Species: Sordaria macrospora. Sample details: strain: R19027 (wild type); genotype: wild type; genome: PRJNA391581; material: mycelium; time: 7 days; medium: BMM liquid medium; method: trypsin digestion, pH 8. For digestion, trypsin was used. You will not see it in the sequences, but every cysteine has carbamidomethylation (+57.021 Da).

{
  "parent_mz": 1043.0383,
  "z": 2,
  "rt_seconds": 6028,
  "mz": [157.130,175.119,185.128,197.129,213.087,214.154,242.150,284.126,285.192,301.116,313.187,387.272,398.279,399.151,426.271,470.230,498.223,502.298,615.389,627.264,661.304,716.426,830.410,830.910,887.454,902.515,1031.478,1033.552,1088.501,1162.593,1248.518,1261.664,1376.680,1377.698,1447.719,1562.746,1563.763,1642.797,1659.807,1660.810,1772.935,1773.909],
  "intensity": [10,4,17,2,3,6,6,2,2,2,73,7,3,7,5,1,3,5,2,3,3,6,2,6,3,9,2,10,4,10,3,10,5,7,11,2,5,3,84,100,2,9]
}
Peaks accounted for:
  175.119 y1 +R
  387.272 y3 +VI
  502.298 y4 +D
  615.389 y5 +I
  716.426 y6 +T
  902.515 y7 +W
  1033.552 y8 +M
  1162.593 y9 +E
  1261.664 y10 +V
  1376.680 y11 +D
  1447.719 y12 +A
  1562.746 y13 +D
  1659.807 y14 +P
  830.410 y14(2+)
  185.128 b2 +AL
  313.187 b3 +Q
  426.271 b4 +I
  1642.797 y14-NH3
  285.192 a3
  398.279 a4
  213.087 int PD
  214.154 int LQ-CO
  242.150 int LQ
  284.126 int PDA
  399.151 int PDAD
  498.223 int PDADV
  627.264 int PDADVE
  1660.810 y14 iso1
Proposed peptide: ALQIPDADVEMWTIDVIR (prob. 99%)
PTMs: none; Molecular formula: C93H149N23O29S; Precursor error: +0.4 ppm; Backbone bonds with an ion: 15 of 17; Order not shown by the fragments: A1-L2, V16-I17